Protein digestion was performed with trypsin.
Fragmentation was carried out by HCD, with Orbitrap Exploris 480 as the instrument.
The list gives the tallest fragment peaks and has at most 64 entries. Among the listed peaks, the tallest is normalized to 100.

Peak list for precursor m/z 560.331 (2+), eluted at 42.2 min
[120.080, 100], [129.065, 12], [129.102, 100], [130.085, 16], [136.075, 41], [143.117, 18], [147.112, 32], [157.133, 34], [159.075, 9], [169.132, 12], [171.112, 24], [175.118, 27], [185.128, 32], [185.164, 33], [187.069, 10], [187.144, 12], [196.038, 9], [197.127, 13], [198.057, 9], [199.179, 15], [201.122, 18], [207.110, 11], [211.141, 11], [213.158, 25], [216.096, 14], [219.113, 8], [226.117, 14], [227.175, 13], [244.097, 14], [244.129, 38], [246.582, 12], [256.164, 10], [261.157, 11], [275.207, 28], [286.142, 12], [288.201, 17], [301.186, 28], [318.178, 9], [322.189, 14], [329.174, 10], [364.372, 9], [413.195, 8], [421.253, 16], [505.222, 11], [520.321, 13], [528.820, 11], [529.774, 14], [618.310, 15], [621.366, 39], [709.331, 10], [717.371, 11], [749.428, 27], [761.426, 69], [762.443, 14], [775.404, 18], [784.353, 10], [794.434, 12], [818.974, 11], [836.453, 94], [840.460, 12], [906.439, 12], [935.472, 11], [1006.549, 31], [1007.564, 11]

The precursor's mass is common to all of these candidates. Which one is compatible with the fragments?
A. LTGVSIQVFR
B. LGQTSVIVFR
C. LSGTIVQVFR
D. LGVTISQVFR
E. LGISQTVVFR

LGISQTVVFR (E). A count of matched b and y ions gives 5 for A, 5 for B, 5 for C, 6 for D and 9 for E.

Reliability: confident
Peak labels:
ion	m/z
F immonium	120.080
a2	143.117
b2	171.112
y1	175.118
y2	322.189
y3	421.253
y4	520.321
y5	621.366
y6	749.428
y7	836.453
y9	1006.549